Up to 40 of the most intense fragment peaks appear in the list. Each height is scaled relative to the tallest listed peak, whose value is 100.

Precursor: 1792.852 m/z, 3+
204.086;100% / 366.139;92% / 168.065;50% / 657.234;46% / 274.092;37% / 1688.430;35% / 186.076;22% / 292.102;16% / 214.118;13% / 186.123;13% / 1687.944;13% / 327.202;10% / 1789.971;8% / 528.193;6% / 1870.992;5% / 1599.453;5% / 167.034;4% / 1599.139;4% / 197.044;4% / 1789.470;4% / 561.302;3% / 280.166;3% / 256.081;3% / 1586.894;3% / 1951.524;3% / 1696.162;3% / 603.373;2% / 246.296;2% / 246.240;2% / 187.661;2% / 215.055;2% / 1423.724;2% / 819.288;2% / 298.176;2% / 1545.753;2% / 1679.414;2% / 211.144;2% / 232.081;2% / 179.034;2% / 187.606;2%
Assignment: unknown
Neutral mass: 5375.534 Da

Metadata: Experimental condition: material: plasma. Proteins were cut into peptides with trypsin. Fragmentation mode: HCD.